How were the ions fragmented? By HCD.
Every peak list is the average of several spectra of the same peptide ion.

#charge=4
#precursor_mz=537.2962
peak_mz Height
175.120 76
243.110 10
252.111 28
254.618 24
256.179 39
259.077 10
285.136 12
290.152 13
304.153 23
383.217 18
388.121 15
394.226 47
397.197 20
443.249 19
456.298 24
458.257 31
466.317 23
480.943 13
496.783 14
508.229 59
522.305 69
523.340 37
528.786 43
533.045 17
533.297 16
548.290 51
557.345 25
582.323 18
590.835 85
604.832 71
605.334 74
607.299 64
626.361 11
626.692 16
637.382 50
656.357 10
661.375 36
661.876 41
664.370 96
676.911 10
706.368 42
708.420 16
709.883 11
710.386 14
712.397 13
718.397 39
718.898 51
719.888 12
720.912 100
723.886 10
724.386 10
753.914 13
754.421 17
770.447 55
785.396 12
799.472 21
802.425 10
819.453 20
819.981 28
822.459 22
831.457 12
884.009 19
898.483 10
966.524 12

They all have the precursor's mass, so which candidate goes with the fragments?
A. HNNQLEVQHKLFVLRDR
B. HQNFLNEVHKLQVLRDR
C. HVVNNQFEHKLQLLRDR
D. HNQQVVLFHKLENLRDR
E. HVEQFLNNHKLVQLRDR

D = HNQQVVLFHKLENLRDR. Matches among the b and y ions: 6 for A, 4 for B, 2 for C, 21 for D and 2 for E.

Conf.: very strong, 99%
Peak labels: 175.120 y1+ | 243.110 internal NQ | 252.111 b2+ | 254.618 b4++ | 285.136 internal FH | 304.153 b5++ | 394.226 y9+++ | 443.249 y10+++ | 458.257 y7++ | 480.943 y11+++ | 508.229 b4+ | 522.305 y8++ | 533.045 prec-NH3++++ | 533.297 prec-NH3++++ iso1 | 582.323 y9-NH3++ | 590.835 y9++ | 607.299 b5+ | 656.357 y5-NH3+ | 664.370 y10++ | 706.368 b6+ | 712.397 y11-NH3++ | 720.912 y11++ | 770.447 y12++ | 785.396 y6-NH3+ | 802.425 y6+ | 819.453 b7+ | 819.981 y13++ | 884.009 y14++ | 898.483 y7-NH3+ | 966.524 b8+